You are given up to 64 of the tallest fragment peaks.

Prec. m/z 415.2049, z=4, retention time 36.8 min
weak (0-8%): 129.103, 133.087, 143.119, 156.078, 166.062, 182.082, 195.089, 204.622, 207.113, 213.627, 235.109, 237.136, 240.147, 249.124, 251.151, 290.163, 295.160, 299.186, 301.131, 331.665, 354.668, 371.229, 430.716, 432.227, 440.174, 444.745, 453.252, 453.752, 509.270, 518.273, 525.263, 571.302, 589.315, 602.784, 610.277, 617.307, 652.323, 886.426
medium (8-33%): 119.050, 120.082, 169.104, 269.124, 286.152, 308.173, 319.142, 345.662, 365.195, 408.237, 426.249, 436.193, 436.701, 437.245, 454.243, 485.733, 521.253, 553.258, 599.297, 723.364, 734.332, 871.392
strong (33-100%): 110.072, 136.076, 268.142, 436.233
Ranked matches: {"ERPAYAVHGNMLHY": 0.99}
PTMs: none | Calculated monoisotopic mass: 1656.7831 Da | Share of listed intensity explained: 64% | Bond coverage: 9 of 13 | Source protein: Coatomer subunit alpha (COPA, P53621) | Position in protein: 322-335 | Neutral mass: 1656.790 Da | Residues the ladder does not order: E1-R2, P3-A4, G9-M11
Peak annotations:
| m/z | ion |
|---|---|
| 182.08 | y1 |
| 319.14 | y2 |
| 432.23 | y3 |
| 734.33 | y6 |
| 871.39 | y7 |
| 485.73 | y8²⁺ |
| 521.25 | y9²⁺ |
| 602.78 | y10²⁺ |
| 286.15 | b2 |
| 454.24 | b4 |
| 617.31 | b5 |
| 301.13 | y2-H2O |
| 268.14 | b2-H2O |
| 269.12 | b2-NH3 |
| 365.20 | b3-H2O |
| 436.23 | b4-H2O |
| 599.30 | b5-H2O |
| 426.25 | a4 |
| 589.32 | a5 |
| 195.09 | HG internal |
| 207.11 | AY-CO internal |
| 235.11 | AY internal |
| 237.14 | VH internal |
| 251.15 | LH internal |
| 308.17 | AVH internal |
| 440.17 | HGNM internal |
| 110.07 | H immonium |
| 136.08 | Y immonium |

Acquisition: The sample originates from Homo sapiens. Fragmentation mode: HCD.